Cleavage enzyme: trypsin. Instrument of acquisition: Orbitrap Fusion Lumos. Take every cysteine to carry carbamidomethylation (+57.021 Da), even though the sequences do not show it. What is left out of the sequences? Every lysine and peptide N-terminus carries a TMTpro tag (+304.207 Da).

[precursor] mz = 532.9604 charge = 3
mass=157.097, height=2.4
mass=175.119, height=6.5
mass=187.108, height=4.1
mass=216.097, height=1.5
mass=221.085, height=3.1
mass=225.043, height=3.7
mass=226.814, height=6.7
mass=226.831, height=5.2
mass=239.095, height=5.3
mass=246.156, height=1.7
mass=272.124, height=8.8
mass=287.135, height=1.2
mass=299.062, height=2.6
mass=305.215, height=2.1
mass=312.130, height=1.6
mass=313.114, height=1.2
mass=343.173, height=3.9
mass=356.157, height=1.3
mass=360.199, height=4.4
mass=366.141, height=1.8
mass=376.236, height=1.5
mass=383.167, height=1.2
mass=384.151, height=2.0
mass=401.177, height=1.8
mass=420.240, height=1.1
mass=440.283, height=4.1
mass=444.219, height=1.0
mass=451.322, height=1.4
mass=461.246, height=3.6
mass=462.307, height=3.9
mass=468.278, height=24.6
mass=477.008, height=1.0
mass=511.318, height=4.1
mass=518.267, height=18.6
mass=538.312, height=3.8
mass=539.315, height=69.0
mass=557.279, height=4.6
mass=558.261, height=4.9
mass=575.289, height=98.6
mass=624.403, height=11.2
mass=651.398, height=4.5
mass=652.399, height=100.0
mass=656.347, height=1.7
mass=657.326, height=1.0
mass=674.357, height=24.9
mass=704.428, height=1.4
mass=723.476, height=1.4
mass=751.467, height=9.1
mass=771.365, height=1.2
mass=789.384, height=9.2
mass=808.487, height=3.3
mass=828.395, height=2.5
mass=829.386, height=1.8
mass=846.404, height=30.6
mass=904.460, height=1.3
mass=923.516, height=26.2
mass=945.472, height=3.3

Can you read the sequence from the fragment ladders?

The precursor's neutral mass is 1595.859 Da, given m/z 532.9604 and charge 3+.

y-ion series, C-terminus onward, starting at 19.018 (water plus a proton):
y1 175.119: +156.101 = R
y2 246.156: +71.037 = A
y3 360.199: +114.043 = N
y4 461.246: +101.047 = T
y5 518.267: +57.021 = G
y6 575.289: +57.022 = G
y7 674.357: +99.068 = V
y8 789.384: +115.027 = D
y9 846.404: +57.020 = G
y10 945.472: +99.068 = V
Intact peptide (MH+) less the final y ion: 651.39 = unidentified residues

b ions in order from the N-terminus, measured from a proton (1.007):
b1 468.278: +467.271 = Y with the terminal +304.21
b2 539.315: +71.037 = A
b3 652.399: +113.084 = L/I
b4 751.467: +99.068 = V
b5 808.487: +57.020 = G
b6 923.516: +115.029 = D

Assigned peptide YALVGDVGGTNAR, theoretical mass 1595.859 Da. The steps do not tell L from I, so the letters chosen there are not shown by the ladders.

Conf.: firm
Interpreted peaks: 157.097 = VG internal | 175.119 = y1 | 216.097 = TN internal | 246.156 = y2 | 272.124 = VGD internal | 287.135 = TNA internal | 305.215 = intact tag | 343.173 = y3-NH3 | 360.199 = y3 | 440.283 = a1 | 444.219 = y4-NH3 | 461.246 = y4 | 468.278 = b1 | 511.318 = a2 | 518.267 = y5 | 539.315 = b2 | 557.279 = y6-H2O | 558.261 = y6-NH3 | 575.289 = y6 | 624.403 = a3 | 652.399 = b3 | 656.347 = y7-H2O | 657.326 = y7-NH3 | 674.357 = y7 | 723.476 = a4 | 751.467 = b4 | 789.384 = y8 | 808.487 = b5 | 828.395 = y9-H2O | 829.386 = y9-NH3 | 846.404 = y9 | 923.516 = b6 | 945.472 = y10